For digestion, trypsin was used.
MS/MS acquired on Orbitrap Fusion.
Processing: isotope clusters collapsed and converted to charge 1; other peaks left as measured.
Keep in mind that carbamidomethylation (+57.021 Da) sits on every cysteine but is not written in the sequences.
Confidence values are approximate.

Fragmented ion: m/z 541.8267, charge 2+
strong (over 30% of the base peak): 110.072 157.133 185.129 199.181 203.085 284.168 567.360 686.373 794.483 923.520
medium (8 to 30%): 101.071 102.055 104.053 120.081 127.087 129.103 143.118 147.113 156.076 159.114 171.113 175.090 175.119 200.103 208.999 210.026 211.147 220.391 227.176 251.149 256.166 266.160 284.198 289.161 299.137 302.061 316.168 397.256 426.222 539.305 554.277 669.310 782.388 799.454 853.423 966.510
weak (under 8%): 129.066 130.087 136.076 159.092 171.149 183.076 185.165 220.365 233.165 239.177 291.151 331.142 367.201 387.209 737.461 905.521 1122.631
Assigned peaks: 110.072 imm(H); 120.081 imm(F); 143.118 a2; 171.113 b2; 175.119 y1; 284.198 b3; 289.161 y3; 426.222 y4; 539.305 y5; 686.373 y6; 794.483 b7; 799.454 y7
Top candidate: IGLLFLHGGR (prob. 99%)
Chemical formula: C51H83N15O11; Monoisotopic mass: 1081.6396 Da; Share of listed intensity explained: 25%; Bond coverage: 7 of 9; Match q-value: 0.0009; Precursor neutral mass: 1081.639 Da